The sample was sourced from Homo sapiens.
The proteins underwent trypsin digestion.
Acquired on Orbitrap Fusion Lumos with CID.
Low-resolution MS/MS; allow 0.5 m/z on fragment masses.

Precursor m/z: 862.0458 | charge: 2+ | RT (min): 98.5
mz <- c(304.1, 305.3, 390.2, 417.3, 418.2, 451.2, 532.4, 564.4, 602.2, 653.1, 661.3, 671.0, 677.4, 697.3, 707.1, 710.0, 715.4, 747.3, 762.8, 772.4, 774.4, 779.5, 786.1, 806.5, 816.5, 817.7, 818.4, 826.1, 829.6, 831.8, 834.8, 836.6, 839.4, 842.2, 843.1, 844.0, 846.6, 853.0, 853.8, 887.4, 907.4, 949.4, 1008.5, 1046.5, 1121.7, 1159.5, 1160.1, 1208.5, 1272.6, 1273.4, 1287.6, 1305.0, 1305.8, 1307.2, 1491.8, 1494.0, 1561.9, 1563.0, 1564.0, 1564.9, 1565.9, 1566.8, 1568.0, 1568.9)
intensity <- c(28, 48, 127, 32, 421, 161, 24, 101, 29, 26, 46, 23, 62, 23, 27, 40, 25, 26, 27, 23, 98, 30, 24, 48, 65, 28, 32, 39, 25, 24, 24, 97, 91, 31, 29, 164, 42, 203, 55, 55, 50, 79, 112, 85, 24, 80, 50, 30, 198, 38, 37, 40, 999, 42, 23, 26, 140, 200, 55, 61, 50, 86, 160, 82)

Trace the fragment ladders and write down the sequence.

A precursor at m/z 862.0458 with charge 2+ means a neutral mass of 1722.077 Da.

y series from the C-terminal end, starting value H2O + H+ (19.018):
y1 451.2: +432.2 = K(+304.21)
y2 564.4: +113.2 = L/I
y3 677.4: +113.0 = L/I
y4 806.5: +129.1 = E
y5 907.4: +100.9 = T
y6 1008.5: +101.1 = T
y7 1121.7: +113.2 = L/I
y9 1305.8: +184.1 = a gap that could be A + L/I, or P + S
MH+ - last y ion: 417.3 = L/I with the terminal +304.21

b series, reading in from the N-terminus, initial value a proton (1.007):
b1 418.2: +417.2 = L/I with the terminal +304.21
b3 602.2: +184.0 = a gap that could be A + L/I, or P + S
b4 715.4: +113.2 = L/I
b5 816.5: +101.1 = T
b7 1046.5: +230.0 = a gap that could be D + D, or E + T, or M + V
b8 1159.5: +113.0 = L/I
b9 1272.6: +113.1 = L/I
Last b ion to MH+ minus water: 432.5 = K(+304.21)

These steps get as far as (+304.21)-L[184.0]LTTELLK(+304.21), leaving the gaps open. Each L may be isoleucine.

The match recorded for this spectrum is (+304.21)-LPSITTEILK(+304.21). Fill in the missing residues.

184.0: PS, 184.085 by calculation
Its calculated mass is 1722.079 Da, and the precursor gives 1722.077.

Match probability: 99%
What each peak is: y1+ at 451.2, y2+ at 564.4, y3+ at 677.4, y4+ at 806.5, y5+ at 907.4, y6+ at 1008.5, y7+ at 1121.7, y9+ at 1305.8, b1+ at 418.2, b3+ at 602.2, b4+ at 715.4, b5+ at 816.5, b7+ at 1046.5, b8+ at 1159.5, b9+ at 1272.6, y9-H2O+ at 1287.6, b4-H2O+ at 697.3, a1+ at 390.2, prec-H2O++ at 853.0, b5+ isotope at 817.7, b9+ isotope at 1273.4